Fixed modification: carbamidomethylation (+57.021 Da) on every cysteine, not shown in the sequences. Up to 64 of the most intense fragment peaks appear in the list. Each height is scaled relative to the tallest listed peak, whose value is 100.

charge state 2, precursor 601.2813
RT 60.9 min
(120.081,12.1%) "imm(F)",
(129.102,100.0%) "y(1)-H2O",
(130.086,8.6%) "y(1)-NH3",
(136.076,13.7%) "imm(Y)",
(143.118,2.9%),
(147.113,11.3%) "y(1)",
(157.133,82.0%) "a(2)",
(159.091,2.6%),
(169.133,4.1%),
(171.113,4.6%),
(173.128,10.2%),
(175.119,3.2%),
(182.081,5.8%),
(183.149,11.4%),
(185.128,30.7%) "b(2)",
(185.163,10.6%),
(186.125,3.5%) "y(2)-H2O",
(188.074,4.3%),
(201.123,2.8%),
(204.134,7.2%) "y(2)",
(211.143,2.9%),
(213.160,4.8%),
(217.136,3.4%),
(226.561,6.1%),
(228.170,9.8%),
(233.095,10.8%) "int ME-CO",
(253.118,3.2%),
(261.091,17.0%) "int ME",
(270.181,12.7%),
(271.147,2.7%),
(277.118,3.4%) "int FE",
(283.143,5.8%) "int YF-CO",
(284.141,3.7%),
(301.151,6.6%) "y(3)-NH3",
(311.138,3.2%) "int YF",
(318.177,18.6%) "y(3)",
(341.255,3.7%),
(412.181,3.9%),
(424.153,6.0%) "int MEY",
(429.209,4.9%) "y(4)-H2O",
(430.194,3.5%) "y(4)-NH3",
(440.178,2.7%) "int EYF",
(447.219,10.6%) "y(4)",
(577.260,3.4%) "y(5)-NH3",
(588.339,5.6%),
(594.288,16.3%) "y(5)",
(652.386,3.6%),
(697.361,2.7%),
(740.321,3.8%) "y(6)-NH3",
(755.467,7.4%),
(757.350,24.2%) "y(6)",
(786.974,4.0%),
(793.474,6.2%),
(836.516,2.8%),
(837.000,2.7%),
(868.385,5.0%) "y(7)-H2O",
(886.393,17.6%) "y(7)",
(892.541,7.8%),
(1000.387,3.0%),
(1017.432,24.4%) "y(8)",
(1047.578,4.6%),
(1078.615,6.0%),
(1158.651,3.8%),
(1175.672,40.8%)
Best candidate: AIMEYFENGK
Estimated probability: 99%
PTMs: none
Elemental formula: C54H80N12O17S
Calculated monoisotopic mass: 1200.5485 Da
Mass error: -0.4 ppm
Intensity explained: 67%
Backbone bonds with an ion: 8 of 9
Source protein: CotH protein (Ferpe_1819, H9UEC7)
Observed mass: 1200.548 Da
Order not shown by the fragments: A1-I2
Probably co-isolated: KVGLVKPWVFRPFVK, charge 3, m/z 600.71; its peaks: b(2) 228.170, y(6) 793.474, y(7) 892.541, y(8) 1078.615, y(9) 1175.672

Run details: Derived from Fervidobacterium pennivorans DSM 9078. Recorded for this sample: strain: DSM 9078; genome: CP003260. For digestion, trypsin was used. The mass spectrometer was Orbitrap Exploris 480.